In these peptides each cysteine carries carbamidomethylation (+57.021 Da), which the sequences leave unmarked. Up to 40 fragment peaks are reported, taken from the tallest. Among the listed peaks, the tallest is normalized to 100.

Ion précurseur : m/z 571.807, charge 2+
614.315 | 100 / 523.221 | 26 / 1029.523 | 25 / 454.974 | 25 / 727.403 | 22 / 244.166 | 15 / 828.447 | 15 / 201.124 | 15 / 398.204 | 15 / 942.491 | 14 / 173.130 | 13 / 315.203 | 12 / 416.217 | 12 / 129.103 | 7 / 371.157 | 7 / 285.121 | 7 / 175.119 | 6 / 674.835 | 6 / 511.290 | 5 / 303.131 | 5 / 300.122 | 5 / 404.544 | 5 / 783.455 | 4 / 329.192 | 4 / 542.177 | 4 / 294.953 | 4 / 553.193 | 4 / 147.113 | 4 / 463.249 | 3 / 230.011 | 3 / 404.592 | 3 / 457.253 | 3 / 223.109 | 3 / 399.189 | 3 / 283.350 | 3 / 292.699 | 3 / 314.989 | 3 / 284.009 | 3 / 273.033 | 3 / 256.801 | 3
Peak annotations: y1-H2O 129.103; y1 147.113; a2 173.130; b2 201.124; y2 244.166; internal SNT-H2O 285.121; internal SNT 303.131; y3 315.203; internal PSDA 371.157; b4-H2O 398.204; b4-NH3 399.189; b4 416.217; b5-H2O 511.290; y6 614.315; y7 727.403; y8 828.447; y9 942.491; y10 1029.523
Suggested sequence: ISNTLPSDAPK
Estimated confidence: 99%
Lower-ranked matches: none close
Backbone bonds with an ion: 8 of 10
Source protein: Cordon-bleu protein-like 1 (COBLL1, Q53SF7)
Species: Homo sapiens
Observed mass: 1141.599 Da
Stretches of unproven order: P6-D8

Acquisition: This sample is of Homo sapiens origin. Fragmentation method: HCD.